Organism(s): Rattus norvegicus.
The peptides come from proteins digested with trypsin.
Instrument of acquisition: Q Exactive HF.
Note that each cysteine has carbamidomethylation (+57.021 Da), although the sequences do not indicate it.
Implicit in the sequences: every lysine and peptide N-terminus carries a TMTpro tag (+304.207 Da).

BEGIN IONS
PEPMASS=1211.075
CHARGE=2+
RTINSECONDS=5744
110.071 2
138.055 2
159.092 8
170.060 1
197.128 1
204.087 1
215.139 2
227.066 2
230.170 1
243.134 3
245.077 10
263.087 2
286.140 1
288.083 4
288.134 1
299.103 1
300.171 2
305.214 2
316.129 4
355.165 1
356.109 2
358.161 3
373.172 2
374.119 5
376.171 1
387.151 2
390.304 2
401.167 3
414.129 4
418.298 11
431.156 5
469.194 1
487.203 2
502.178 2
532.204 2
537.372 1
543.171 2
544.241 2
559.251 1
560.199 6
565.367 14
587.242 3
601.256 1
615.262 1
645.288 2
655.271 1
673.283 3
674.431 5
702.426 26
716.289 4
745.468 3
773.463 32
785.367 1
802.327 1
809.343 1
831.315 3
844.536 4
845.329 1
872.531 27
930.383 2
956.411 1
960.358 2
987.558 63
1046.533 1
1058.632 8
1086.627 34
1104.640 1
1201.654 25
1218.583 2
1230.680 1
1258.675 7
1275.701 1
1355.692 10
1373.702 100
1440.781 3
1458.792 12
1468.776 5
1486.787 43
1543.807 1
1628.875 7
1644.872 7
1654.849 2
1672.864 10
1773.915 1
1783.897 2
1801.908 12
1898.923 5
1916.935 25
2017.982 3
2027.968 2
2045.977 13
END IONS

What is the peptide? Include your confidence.
LFHAVDVN(deam)GDIWEDEIED (high)

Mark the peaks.
263.087 is y2+; 376.171 is y3+; 418.298 is b1+; 565.367 is b2+; 702.426 is b3+; 773.463 is b4+; 872.531 is b5+; 987.558 is b6+; 1086.627 is b7+; 1201.654 is b8+; 1258.675 is b9+; 1373.702 is b10+; 1486.787 is b11+; 1672.864 is b12+; 1801.908 is b13+; 1916.935 is b14+; 2045.977 is b15+; 245.077 is y2-H2O+; 358.161 is y3-H2O+; 487.203 is y4-H2O+; 1355.692 is b10-H2O+; 1468.776 is b11-H2O+; 1654.849 is b12-H2O+; 1783.897 is b13-H2O+; 1898.923 is b14-H2O+; 2027.968 is b15-H2O+; 390.304 is a1+; 537.372 is a2+; 674.431 is a3+; 745.468 is a4+; 844.536 is a5+; 1058.632 is a7+; 1230.680 is a9+; 1458.792 is a11+; 1644.872 is a12+; 1773.915 is a13+; 2017.982 is a15+; 215.139 is int(EI-CO); 243.134 is int(EI); 286.140 is int(AVD); 288.083 is int(N(deam)GD); 288.134 is int(WE-CO); 300.171 is int(IW); 316.129 is int(WE); 356.109 is int(EDE-H2O); 374.119 is int(EDE); 387.151 is int(DVN(deam)G); 401.167 is int(N(deam)GDI); 431.156 is int(WED); 544.241 is int(DIWE); 560.199 is int(WEDE); 110.071 is imm. H; 159.092 is imm. W; 305.214 is cleaved tag

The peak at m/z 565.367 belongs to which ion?
m/z 565.367, ion b2+, the first 2 residues (LF), charge 1+.

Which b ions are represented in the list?
b1, b2, b3, b4, b5, b6, b7, b8, b9, b10, b11, b12, b13, b14 and b15.